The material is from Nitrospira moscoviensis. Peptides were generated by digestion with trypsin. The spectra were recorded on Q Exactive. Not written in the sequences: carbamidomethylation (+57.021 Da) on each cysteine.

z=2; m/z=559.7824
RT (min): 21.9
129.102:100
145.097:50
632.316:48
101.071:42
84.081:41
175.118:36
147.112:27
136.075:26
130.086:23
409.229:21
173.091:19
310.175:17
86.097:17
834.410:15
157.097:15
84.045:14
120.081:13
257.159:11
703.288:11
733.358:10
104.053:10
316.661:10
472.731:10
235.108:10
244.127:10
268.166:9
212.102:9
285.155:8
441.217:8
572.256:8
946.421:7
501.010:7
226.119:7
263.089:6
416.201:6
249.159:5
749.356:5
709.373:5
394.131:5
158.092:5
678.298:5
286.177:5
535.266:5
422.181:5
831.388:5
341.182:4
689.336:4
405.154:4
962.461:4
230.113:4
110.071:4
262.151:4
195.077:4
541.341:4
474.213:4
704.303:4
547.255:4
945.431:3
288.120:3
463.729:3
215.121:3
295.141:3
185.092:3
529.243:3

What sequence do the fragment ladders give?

The precursor m/z of 559.7824 at charge 2+ translates to a neutral mass of 1117.550 Da.

y series read C-terminus first; origin at water plus a proton (19.018):
y1 175.118: +156.100 = R
y2 262.151: +87.033 = S
y3 422.181: +160.030 = C(+57.02)
y4 535.266: +113.085 = L/I
y5 632.316: +97.050 = P
y6 733.358: +101.042 = T
y7 834.410: +101.052 = T
y8 962.461: +128.051 = Q
Remaining mass between the last y ion and MH+: 156.10 = a gap (could be R, or G + V, in either order)

The b ladder begins at 1.007 (a proton) and is read from the N-terminus:
b ion 157.097: +156.090 = a gap (could be R, or G + V, in either order)
b ion 285.155: +128.058 = Q

That gives <gap 156.090>QTTPLCSR; these steps do not settle the rest. L is written for L/I.

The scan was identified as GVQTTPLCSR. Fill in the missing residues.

The gap of 156.090 is GV, calculated 156.090.
Whole peptide: calculated 1117.555 Da, measured 1117.550.

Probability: 0.99
Assigned peaks: 84.05 = Q-NH3 immonium, 86.10 = L/I immonium, 101.07 = Q immonium, 129.10 = a2, 157.10 = b2, 158.09 = y1-NH3, 175.12 = y1, 257.16 = a3, 262.15 = y2, 285.16 = b3, 316.66 = y5²⁺, 405.15 = y3-NH3, 422.18 = y3, 472.73 = y8-H2O²⁺, 535.27 = y4, 632.32 = y5, 733.36 = y6, 834.41 = y7, 945.43 = y8-NH3, 962.46 = y8
Probable co-eluting peptide: TADKMMMYK/2 at m/z 559.75, with 147.11 = y1, 173.09 = b2, 288.12 = b3, 310.18 = y2, 441.22 = y3, 547.26 = b5, 572.26 = y4, 831.39 = y6, 946.42 = y7